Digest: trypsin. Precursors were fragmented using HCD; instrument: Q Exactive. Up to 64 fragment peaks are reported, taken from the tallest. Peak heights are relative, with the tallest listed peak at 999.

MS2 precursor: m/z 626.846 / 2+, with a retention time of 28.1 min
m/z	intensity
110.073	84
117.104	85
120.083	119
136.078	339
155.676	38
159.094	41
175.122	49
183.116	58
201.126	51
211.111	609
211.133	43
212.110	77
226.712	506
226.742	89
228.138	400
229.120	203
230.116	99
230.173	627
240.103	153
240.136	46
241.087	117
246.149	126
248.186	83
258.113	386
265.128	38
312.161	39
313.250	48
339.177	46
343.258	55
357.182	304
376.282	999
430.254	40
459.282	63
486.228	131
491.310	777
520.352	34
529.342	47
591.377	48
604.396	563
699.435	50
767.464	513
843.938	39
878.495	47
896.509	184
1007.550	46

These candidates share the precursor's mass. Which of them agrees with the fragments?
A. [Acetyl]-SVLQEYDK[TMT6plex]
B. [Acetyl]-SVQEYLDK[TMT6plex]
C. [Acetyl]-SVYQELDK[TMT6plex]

B = [Acetyl]-SVQEYLDK[TMT6plex]. b and y ions with a match: 3 for A, 8 for B and 4 for C.

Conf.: 99%
Ion assignments:
136.08 imm Y
201.13 a2
211.11 b2-H2O
212.11 b2-H2O isotope
228.14 internal VQ
229.12 b2
230.12 internal QE-CO
230.17 whole tag
240.10 internal QE-H2O
258.11 internal QE
357.18 b3
376.28 y1
486.23 b4
491.31 y2
604.40 y3
767.46 y4
878.50 y5-H2O
896.51 y5
1007.55 y6-NH3